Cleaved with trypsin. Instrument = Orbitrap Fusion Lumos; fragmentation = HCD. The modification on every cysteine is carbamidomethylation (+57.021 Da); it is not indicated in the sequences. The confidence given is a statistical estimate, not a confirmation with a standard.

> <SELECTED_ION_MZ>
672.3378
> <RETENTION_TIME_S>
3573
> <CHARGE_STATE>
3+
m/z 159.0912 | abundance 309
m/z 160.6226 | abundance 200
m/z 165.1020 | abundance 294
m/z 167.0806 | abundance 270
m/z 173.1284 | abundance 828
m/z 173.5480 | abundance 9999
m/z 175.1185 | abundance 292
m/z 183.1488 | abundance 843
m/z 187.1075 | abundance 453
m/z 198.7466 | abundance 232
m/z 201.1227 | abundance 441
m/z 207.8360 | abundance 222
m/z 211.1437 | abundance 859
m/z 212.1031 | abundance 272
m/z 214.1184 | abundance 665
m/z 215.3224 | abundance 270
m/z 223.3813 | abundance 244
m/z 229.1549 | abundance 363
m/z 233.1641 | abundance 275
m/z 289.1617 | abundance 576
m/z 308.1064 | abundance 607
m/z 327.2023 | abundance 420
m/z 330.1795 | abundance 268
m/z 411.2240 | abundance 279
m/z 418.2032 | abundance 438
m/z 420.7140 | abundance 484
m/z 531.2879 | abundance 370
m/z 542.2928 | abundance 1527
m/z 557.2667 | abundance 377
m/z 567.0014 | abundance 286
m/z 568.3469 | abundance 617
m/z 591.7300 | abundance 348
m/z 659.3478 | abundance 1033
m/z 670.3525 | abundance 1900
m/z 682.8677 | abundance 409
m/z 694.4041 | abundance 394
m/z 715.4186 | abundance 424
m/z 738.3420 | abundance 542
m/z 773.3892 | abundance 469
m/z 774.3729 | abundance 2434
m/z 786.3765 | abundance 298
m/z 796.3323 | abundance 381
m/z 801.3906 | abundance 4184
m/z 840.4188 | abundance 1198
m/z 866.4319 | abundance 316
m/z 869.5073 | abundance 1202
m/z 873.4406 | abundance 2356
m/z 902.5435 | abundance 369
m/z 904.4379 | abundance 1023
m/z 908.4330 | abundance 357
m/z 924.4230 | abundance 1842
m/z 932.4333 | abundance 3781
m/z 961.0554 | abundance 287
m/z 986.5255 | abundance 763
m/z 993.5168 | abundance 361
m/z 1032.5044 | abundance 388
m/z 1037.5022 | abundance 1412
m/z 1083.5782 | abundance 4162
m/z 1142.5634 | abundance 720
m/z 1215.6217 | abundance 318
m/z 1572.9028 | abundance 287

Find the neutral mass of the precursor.
Multiplying (m/z − 1.00728) by 3 gives a neutral mass of 2013.992 Da.

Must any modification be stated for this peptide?
None to report.

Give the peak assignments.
[(175.12, "y1+ +R"), (289.16, "y2+ +N"), (418.20, "y3+ +E"), (531.29, "y4+ +L"), (659.35, "y5+ +Q"), (330.18, "y5++"), (774.37, "y6+ +D"), (873.44, "y7+ +V"), (986.53, "y8+ +L"), (1083.58, "y9+ +P"), (542.29, "y9++"), (557.27, "b5+"), (670.35, "b6+ +L"), (801.39, "b7+ +M"), (932.43, "b8+ +M"), (1142.56, "b10+ +PL"), (904.44, "a8+"), (183.15, "internal PL-CO"), (211.14, "internal PL")]

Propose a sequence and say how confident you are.
ERAEALMMPLVDQLENR
Match confidence: high, 99%

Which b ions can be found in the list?
b5, b6, b7, b8 and b10.